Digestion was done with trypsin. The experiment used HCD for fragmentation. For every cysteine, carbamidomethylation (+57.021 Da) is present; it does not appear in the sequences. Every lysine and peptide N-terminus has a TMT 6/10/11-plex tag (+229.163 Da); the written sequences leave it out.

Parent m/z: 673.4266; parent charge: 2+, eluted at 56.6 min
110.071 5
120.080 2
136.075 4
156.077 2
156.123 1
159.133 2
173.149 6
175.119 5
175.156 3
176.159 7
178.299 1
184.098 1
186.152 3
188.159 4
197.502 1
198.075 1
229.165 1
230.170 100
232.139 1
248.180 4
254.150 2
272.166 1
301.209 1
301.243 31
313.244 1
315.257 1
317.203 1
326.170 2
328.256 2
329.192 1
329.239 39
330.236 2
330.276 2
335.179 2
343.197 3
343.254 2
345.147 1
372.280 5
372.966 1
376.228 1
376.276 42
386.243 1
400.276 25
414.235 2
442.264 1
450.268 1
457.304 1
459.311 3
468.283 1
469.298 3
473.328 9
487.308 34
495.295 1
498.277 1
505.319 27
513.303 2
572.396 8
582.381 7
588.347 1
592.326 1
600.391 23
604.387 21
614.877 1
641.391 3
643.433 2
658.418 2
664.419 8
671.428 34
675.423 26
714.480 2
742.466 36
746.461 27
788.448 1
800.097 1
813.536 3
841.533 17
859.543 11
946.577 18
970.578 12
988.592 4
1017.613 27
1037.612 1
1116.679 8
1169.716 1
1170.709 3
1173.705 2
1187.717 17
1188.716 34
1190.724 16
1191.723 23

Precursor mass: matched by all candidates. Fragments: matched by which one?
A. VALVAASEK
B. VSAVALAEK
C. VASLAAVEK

C fits best. Matched fragment ions of the b and y series: 8 for A, 8 for B and 16 for C.

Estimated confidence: 0.99
Fragment assignments:
whole tag	230.170
y1	376.276
b1	329.239
b6	742.466
b3	487.308
b5	671.428
a1	301.243
y5	746.461
y8	1017.613
y2	505.319
y4	675.423
b2	400.276
b4	600.391
y3	604.387
y7	946.577
b7	841.533
b8	970.578
y6	859.543
a4	572.396
precursor-H2O++	664.419
b4-H2O	582.381
a2	372.280
int ASLA	343.197
a7	813.536
a3	459.311
b3-H2O	469.298
a5	643.433